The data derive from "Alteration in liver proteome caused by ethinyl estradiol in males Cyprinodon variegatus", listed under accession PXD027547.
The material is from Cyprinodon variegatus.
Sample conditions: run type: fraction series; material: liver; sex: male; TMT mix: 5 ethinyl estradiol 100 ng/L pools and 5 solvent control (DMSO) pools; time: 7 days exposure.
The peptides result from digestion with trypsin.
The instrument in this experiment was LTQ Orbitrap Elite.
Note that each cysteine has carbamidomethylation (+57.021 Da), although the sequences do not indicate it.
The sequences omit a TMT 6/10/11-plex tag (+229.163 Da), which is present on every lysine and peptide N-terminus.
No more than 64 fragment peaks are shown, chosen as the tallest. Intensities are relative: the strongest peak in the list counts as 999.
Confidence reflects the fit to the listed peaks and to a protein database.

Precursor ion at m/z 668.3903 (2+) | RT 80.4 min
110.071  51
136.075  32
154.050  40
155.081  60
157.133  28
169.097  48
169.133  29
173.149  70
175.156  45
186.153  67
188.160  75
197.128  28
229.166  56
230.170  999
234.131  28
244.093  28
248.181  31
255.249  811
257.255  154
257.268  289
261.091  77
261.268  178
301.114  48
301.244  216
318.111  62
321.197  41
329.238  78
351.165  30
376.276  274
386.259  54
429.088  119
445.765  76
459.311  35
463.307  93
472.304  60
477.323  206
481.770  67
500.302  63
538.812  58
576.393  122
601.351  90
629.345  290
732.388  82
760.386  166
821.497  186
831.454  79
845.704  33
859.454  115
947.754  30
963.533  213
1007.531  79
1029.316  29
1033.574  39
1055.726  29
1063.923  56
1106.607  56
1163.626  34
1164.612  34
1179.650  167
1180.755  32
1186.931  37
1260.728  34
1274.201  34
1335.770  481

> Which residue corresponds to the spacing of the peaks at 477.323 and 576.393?
The difference is 99.070, which corresponds to valine (V), residue mass 99.068.

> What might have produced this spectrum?
VGNEMVTK
Confidence: 99%

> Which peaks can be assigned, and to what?
230.17 whole tag; 301.11 GNE internal; 301.24 a1; 329.24 b1; 376.28 y1; 386.26 b2; 459.31 y2-H2O; 472.30 a3; 477.32 y2; 500.30 b3; 576.39 y3; 601.35 a4; 629.35 b4; 732.39 a5; 760.39 b5; 831.45 a6; 859.45 b6; 1007.53 y7; 1335.77 p

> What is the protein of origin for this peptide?
Myosin heavy chain, fast skeletal muscle-like (A0A3Q2CWJ4), residues 402 to 409 (other genes whose proteins hold it: 2).

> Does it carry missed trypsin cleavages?
Count: 0.

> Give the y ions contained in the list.
y1, y2, y3 and y7.